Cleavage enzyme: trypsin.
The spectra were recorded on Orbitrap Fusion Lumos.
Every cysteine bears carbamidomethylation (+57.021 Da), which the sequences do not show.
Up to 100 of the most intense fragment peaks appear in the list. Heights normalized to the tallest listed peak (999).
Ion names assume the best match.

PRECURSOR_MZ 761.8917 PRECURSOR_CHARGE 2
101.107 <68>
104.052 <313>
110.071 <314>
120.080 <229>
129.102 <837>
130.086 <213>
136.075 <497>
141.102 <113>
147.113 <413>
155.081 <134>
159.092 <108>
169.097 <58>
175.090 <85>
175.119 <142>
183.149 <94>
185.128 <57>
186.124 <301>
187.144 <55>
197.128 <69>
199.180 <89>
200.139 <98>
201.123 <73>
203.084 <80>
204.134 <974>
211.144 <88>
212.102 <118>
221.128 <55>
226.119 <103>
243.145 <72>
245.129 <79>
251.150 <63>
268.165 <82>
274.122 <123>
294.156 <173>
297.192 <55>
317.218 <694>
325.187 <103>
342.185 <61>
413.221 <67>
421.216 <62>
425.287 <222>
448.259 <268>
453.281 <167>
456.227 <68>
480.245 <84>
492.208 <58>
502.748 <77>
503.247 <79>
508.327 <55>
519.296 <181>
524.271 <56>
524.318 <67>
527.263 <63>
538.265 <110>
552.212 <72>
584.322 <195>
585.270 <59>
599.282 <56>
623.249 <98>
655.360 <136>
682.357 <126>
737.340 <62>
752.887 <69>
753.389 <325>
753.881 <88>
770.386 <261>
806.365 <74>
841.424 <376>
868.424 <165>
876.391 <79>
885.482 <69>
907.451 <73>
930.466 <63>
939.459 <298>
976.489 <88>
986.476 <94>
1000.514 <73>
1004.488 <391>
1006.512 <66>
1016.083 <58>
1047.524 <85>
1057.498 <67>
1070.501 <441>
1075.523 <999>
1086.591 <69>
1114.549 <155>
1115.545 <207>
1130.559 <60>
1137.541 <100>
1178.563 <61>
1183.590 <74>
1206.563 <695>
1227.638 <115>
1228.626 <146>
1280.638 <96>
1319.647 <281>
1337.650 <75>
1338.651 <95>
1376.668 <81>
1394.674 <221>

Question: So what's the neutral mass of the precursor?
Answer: Neutral mass: 1521.769 Da; formula: (m/z − 1.00728) × 2.

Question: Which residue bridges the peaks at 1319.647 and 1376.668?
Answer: Observed 57.021, residue mass 57.021, matched to glycine (G).

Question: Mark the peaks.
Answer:
ion	m/z
y1+ +K	147.113
y2+ +G	204.134
y3+ +L	317.218
y4+ +M	448.259
y5+ +A	519.296
y6+ +Y	682.357
y7+ +A	753.389
y8+ +D	868.424
y9+ +A	939.459
y10+ +M	1070.501
y11+ +I	1183.590
y12+ +P	1280.638
y13+ +G	1337.650
y14+ +G	1394.674
b2+ +KG	186.124
b3+ +G	243.145
b5+ +PI	453.281
b6+ +M	584.322
b7+ +A	655.360
b8+ +D	770.386
b9+ +A	841.424
b9++	421.216
b10+ +Y	1004.488
b10++	502.748
b11+ +A	1075.523
b11++	538.265
b12+ +M	1206.563
b13+ +L	1319.647
b14+ +G	1376.668
y1-H2O+	129.102
y1-NH3+	130.086
b2-NH3+	169.097
b3-NH3+	226.119
b10-H2O+	986.476
a1+	101.107
a5+	425.287
a10+	976.489
a11+	1047.524
a12+	1178.563
precursor-H2O++	752.887
GP internal	155.081
MA-CO internal	175.090
PI-CO internal	183.149
MA internal	203.084
PI internal	211.144
GGP internal	212.102
GPI internal	268.165
GGPI internal	325.187
PIM internal	342.185
PIMA internal	413.221
PIMADA internal	599.282
imm. M	104.052
imm. Y	136.075
b10++ M+1	503.247
y13+ M+1	1338.651

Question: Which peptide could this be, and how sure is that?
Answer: KGGPIMADAYAMLGK
Reliability: 0.99
Not ruled out: none found

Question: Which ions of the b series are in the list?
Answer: b2, b3, b5, b6, b7, b8, b9, b10, b11, b12, b13 and b14.

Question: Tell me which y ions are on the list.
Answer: y1, y2, y3, y4, y5, y6, y7, y8, y9, y10, y11, y12, y13 and y14.

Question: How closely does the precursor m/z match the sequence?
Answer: Computed m/z 761.8915, giving +0.3 ppm error.